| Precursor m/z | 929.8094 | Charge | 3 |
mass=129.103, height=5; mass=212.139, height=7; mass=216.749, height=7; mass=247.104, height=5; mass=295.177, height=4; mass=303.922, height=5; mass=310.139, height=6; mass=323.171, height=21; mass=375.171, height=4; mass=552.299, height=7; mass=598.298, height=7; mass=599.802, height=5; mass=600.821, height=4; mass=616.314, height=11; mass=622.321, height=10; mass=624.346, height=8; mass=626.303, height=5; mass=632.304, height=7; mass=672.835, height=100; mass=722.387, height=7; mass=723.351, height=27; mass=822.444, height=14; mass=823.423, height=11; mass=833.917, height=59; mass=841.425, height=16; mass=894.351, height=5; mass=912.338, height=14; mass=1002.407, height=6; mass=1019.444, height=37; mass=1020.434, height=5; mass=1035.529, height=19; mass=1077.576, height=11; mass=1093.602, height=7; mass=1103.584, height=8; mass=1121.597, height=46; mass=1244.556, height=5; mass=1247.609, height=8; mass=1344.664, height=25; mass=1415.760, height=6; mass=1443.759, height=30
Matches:
- RPTTPAPTPTTPPQPPDPSKPPPGPMQ | highly likely, 90%
Mods: none | Elemental formula: C124H195N33O38S | Monoisotopic mass: 2786.4061 Da | Intensity explained: 72% | Backbone bonds with an ion: 9 of 26 | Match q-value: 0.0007 | From protein: E3 ubiquitin-protein ligase PPP1R11 (Ppp1r11, A5A4Y9) | Residues: 104-130 | Taxon: Mus musculus | Observed mass: 2786.406 Da | Order taken from the database: R1-A6, P7-T8, P9-T11, P12-Q14, P16-D17, P18-K20, P22-G24, P25-Q27
Assigned peaks: 375.17 is y3; 626.30 is y6; 723.35 is y7; 1035.53 is y10; 1247.61 is y12; 1344.66 is y13; 672.84 is y13^2; 833.92 is y16^2; 624.35 is b6; 822.44 is b8; 1121.60 is b11; 1443.76 is b14; 722.39 is b14^2; 1103.58 is b11-18; 552.30 is b11-18^2; 600.82 is b12-18^2; 1093.60 is a11; 1415.76 is a14; 310.14 is internal PPD; 323.17 is internal PPQ; 622.32 is internal PTTPPQ; 632.30 is internal PPQPPD

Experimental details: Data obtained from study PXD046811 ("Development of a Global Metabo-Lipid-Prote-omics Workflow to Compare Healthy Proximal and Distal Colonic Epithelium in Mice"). Origin (species): Mus musculus. Conditions of this sample: genotype: wild type; health: healthy. Digestion protease: trypsin. Peptides were fragmented with HCD and the spectra were recorded on Q Exactive HF-X.